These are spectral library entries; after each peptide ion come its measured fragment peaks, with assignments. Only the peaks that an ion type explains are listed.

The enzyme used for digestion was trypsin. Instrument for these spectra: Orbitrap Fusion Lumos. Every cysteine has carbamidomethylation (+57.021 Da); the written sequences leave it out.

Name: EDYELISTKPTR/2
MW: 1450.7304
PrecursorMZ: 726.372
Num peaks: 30
102.055 4 a1
136.076 34 imm. Y
175.118 5 y1
217.082 3 a2
227.066 6 b2-H2O
245.076 20 b2
251.102 4 internal-DY-CO
265.118 4 internal-YE-CO
279.096 8 internal-DY
293.113 23 internal-YE
356.193 4 y3-NH3
373.219 26 y3
390.129 12 b3-H2O
406.196 8 internal-YEL
408.140 17 b3
501.313 9 y4
519.171 15 b4-H2O
521.221 3 internal-DYEL
537.182 18 b4
602.361 17 y5
604.339 5 y10++
622.271 5 a5
632.255 3 b5-H2O
650.265 9 b5
672.371 4 y6-NH3
689.392 100 y6
802.477 77 y7
915.560 50 y8
1044.605 28 y9
1207.665 7 y10
Certainty: high

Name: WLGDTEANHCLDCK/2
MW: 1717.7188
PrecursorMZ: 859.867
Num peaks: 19
129.102 14 y1-H2O
147.112 8 y1
159.092 43 imm. W
272.176 100 a2
289.134 7 y2-H2O
300.171 12 b2
307.143 70 y2
422.172 11 y3
535.254 8 y4
624.258 9 y10++
695.286 38 y5
766.826 12 y13++
832.344 33 y6
946.388 18 y7
1017.422 28 y8
1146.467 15 y9
1247.516 25 y10
1395.560 13 b12-NH3
1419.566 63 y12
Certainty: high

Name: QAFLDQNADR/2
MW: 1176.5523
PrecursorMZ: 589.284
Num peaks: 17
120.081 44 imm. F
172.108 18 a2
175.119 33 y1
182.092 26 b2-H2O
200.102 18 b2
329.158 9 b3-H2O
330.141 7 b3-NH3
347.170 11 b3
475.225 13 y4
580.277 44 parent-H2O++
580.771 18 parent-NH3++
586.259 16 y5-NH3
603.284 52 y5
718.311 100 y6
831.395 50 y7
978.460 76 y8
1049.496 7 y9
Certainty: high

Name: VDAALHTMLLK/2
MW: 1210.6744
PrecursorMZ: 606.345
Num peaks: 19
104.053 36 imm. M
110.071 44 imm. H
129.102 42 y1-H2O
130.086 34 y1-NH3
147.113 66 y1
187.107 32 a2
215.103 69 b2
258.108 24 internal-DAA
260.196 29 y2
286.139 61 b3
357.177 31 b4
371.718 31 y6++
556.807 23 y10++
742.426 100 y6
839.407 47 b8
855.514 56 y7
952.496 33 b9
997.588 69 y9
1112.611 27 y10
Certainty: high

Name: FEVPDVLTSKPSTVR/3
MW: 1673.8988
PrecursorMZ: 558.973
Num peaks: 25
120.081 35 imm. F
175.118 4 y1
185.091 2 internal-PS
201.122 2 internal-TV
213.086 15 internal-PD
216.133 2 internal-SK
249.123 38 a2
277.117 60 b2
312.155 29 internal-VPD
376.183 3 b3
411.222 2 internal-VPDV
425.240 6 internal-PDVL
438.254 4 y8++
494.793 4 y9++
526.287 5 internal-PDVLT
535.329 2 y10-H2O++
641.358 6 y12-H2O++
687.415 5 y6
774.444 20 y7
875.489 38 y8
988.570 20 y9
1087.648 18 y10
1202.676 11 y11
1299.725 100 y12
1398.791 19 y13
Certainty: high

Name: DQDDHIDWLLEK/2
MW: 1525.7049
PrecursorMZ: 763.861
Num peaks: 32
110.071 27 imm. H
129.102 40 y1-H2O
130.086 35 y1-NH3
147.113 68 y1
159.091 16 imm. W
227.065 13 b2-NH3
244.093 23 b2
258.145 65 y2-H2O
276.155 56 y2
302.114 9 internal-DW
366.178 10 internal-DHI
389.238 49 y3
415.198 21 internal-IDW
502.322 14 y4
583.210 27 a5
611.204 57 b5
688.405 25 y5
697.833 9 y11-NH3++
707.269 12 b6-NH3
724.291 36 b6
755.345 9 parent-NH3++
803.429 32 y6
839.317 74 b7
916.512 26 y7
997.398 12 a8
998.396 14 a8 M+1
1007.391 10 b8-H2O
1025.392 100 b8
1053.565 18 y8
1120.478 10 b9-H2O
1138.471 41 b9
1526.702 55 parent
Certainty: high